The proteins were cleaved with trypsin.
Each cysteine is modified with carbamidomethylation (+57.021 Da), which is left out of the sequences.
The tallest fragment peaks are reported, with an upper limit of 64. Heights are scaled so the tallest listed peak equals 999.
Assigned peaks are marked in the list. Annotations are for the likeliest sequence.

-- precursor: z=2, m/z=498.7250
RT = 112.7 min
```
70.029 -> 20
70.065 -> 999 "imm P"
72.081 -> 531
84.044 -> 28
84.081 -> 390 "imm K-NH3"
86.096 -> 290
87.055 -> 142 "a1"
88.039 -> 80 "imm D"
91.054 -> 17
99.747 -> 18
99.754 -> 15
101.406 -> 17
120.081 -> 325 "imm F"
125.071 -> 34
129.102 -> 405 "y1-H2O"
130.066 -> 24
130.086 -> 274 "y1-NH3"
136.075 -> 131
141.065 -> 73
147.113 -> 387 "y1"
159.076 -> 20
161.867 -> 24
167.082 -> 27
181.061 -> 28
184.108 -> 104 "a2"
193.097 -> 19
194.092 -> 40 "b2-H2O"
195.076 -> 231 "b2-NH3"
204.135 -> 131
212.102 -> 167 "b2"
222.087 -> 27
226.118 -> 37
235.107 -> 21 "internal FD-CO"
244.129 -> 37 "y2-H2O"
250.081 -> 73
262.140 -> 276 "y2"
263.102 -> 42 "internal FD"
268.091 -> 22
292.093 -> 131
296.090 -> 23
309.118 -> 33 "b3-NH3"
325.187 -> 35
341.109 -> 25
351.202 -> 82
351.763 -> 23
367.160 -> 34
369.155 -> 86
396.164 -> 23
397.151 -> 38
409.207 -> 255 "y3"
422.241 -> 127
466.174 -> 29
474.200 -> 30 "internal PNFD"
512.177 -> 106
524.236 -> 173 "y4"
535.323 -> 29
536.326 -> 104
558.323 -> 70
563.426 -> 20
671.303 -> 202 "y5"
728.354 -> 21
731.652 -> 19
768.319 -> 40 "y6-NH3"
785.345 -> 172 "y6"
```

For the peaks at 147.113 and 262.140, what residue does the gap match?
Spacing 115.027 -> aspartate (D), residue mass 115.027.

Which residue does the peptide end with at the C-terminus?
Lysine (K)

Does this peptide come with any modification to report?
No reportable modification.

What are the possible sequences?
  NPNFDFDK, probability 99%